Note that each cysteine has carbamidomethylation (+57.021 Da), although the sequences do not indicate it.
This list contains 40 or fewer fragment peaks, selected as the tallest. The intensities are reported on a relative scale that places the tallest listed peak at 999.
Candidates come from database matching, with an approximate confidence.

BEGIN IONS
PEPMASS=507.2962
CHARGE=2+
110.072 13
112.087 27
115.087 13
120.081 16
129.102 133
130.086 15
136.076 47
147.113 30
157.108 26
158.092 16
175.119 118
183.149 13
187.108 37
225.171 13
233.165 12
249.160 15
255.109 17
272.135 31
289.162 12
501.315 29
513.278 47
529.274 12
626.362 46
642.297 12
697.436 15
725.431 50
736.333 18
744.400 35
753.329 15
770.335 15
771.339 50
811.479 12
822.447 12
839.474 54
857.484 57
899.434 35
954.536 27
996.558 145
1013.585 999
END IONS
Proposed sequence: RINEIVNR, confident
Modifications: none
Chemical formula: C42H76N16O13
Theoretical neutral mass: 1012.5778 Da
Error: +0.1 ppm
Bond coverage: 6 of 7
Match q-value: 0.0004
Measured neutral mass: 1012.578 Da
Residues the ladder does not order: N3-E4
Ions assigned: y1 (175.119), y2 (289.162), y4 (501.315), y6 (744.400), y7 (857.484), b4 (513.278), b5 (626.362), b6 (725.431), b7 (839.474), y1-H2O (157.108), y1-NH3 (158.092), y2-NH3 (272.135), b7-NH3 (822.447), a6 (697.436), a7 (811.479), precursor (1013.585), R-NH3 immonium (112.087)

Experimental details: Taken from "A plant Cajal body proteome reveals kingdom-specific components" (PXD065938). The biological material was derived from Nicotiana benthamiana. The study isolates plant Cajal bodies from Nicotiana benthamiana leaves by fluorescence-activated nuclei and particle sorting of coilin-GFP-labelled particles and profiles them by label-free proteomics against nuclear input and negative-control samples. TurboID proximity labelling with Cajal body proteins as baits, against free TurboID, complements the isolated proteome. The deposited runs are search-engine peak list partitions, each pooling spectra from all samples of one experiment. The sample: material: leaf; extract: streptavidin-enriched biotinylated proteins; treatment: biotin labelling; method: Q Exactive HF, top7; pooled peak list. Peptides were produced with trypsin as the protease. Processing: isotope clusters collapsed and converted to charge 1; other peaks left as measured.